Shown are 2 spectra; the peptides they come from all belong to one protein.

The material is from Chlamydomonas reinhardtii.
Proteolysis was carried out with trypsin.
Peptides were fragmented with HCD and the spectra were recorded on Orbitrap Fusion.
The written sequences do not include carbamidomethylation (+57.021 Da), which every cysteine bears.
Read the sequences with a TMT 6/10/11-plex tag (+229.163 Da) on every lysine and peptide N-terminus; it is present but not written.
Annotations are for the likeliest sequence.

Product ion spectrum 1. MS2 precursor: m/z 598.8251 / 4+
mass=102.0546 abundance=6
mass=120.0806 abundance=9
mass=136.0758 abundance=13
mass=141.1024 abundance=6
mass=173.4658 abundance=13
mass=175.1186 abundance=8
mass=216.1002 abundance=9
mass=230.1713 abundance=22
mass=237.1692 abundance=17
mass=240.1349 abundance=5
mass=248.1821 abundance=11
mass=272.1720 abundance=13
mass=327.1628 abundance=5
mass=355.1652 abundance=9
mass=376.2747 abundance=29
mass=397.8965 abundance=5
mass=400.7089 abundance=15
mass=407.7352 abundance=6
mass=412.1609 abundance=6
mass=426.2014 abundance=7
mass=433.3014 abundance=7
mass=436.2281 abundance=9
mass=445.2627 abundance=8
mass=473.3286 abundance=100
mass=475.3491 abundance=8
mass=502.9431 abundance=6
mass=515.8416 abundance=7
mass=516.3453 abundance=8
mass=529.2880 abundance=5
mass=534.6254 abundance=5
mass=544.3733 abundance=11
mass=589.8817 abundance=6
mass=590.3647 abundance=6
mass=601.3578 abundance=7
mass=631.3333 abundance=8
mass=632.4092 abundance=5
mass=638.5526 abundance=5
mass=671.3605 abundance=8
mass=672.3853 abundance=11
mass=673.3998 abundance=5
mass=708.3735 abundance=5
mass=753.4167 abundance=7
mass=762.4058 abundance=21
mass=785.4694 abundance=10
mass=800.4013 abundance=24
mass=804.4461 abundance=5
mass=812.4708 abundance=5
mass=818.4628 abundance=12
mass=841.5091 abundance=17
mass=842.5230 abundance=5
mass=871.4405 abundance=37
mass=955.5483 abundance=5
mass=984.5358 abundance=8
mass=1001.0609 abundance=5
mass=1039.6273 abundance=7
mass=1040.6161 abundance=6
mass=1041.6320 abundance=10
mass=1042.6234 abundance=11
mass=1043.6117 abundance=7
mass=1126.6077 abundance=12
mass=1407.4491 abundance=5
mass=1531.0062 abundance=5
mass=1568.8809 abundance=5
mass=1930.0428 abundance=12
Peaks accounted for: {"473.3286": "y2", "871.4405": "b6", "376.2747": "y1", "800.4013": "b5", "230.1713": "whole tag", "841.5091": "y6", "237.1692": "y2^2", "1930.0428": "y18-18", "1126.6077": "b9", "544.3733": "y3", "355.1652": "int(PAAD)", "445.2627": "b2", "984.5358": "b7", "671.3605": "b4", "426.2014": "int(PAADA)", "102.0546": "immonium E", "240.1349": "int(AAP)", "673.3998": "y4"}
Proposed sequence: TNPEEAIAAPAADAPAEAPK
Match probability: 0.99

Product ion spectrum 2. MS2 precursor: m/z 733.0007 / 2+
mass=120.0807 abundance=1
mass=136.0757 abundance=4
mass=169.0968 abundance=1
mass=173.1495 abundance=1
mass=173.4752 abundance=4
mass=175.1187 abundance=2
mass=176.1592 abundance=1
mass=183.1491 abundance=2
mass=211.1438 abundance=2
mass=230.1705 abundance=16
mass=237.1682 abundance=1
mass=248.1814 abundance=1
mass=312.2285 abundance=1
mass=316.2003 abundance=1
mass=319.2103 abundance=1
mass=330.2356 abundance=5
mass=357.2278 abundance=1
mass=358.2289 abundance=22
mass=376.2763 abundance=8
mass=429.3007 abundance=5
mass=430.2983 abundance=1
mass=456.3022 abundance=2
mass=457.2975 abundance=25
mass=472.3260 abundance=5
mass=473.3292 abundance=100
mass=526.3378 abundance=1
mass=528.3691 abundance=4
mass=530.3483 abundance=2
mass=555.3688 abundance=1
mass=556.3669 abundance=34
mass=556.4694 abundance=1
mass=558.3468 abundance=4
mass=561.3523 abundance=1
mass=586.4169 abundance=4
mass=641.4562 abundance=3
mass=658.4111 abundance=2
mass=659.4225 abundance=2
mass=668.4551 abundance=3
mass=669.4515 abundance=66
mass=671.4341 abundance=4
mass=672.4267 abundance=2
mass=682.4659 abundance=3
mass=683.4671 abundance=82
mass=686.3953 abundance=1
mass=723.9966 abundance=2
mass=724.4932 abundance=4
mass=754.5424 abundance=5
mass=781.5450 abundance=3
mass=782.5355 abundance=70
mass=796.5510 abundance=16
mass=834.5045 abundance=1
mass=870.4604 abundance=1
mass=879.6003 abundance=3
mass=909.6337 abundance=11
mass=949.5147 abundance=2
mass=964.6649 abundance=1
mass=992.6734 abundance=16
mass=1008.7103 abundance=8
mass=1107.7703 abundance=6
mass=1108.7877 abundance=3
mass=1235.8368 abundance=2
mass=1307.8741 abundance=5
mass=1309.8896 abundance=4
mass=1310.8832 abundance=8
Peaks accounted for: {"473.3292": "y2", "683.4671": "y4", "782.5355": "b5", "669.4515": "b4", "556.3669": "b3", "457.2975": "b2", "358.2289": "b1", "230.1705": "whole tag", "796.5510": "y5", "992.6734": "b7", "909.6337": "y6", "1008.7103": "y7", "376.2763": "y1", "1107.7703": "y8", "754.5424": "a5", "330.2356": "a1", "429.3007": "a2", "586.4169": "y3", "724.4932": "precursor-17^2", "528.3691": "a3", "641.4562": "a4", "183.1491": "int(IP-28)", "211.1438": "int(IP)", "723.9966": "precursor-18^2", "456.3022": "y2-17", "312.2285": "int(VVL)"}
Proposed sequence: QVVLIPIPK
Match probability: 0.99

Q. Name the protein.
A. proline--tRNA ligase (CHLRE_10g429100v5, A0A2K3D9Q8).

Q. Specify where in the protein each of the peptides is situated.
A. TNPEEAIAAPAADAPAEAPK (2-21), QVVLIPIPK (346-354).

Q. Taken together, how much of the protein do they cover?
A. Sequence coverage is 5% (29 of 546 residues).